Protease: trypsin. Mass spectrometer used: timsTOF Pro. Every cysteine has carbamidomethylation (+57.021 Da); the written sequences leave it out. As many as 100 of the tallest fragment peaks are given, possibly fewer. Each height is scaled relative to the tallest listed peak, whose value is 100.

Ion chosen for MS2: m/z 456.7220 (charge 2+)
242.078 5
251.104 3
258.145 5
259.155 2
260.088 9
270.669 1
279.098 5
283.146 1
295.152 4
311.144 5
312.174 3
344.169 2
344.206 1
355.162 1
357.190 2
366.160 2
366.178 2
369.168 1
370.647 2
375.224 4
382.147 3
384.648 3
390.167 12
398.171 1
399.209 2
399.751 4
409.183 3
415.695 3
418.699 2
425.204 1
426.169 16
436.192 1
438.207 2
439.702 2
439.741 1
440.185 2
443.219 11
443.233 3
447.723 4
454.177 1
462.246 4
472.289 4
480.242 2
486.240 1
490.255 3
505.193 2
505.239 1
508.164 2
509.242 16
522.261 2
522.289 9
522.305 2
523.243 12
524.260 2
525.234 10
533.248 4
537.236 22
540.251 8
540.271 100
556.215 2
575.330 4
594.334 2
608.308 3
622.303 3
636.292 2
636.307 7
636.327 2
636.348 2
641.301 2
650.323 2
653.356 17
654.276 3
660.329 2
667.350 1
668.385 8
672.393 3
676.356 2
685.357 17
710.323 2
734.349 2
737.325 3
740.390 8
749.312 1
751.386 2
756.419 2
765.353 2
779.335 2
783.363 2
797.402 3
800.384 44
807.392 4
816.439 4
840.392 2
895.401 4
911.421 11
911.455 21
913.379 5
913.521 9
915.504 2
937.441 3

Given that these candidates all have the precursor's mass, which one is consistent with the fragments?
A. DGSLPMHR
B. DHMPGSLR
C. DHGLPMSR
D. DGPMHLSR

Choice A (DGSLPMHR).

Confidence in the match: very high, 99%
Ion assignments: 312.174 y2 | 443.219 y3 | 540.271 y4 | 653.356 y5 | 740.390 y6 | 797.402 y7 | 399.209 y7++ | 260.088 b3 | 295.152 y2-NH3 | 522.261 y4-H2O | 523.243 y4-NH3 | 636.327 y5-NH3 | 242.078 b3-H2O | 355.162 b4-H2O | 258.145 internal GSL | 366.160 internal PMH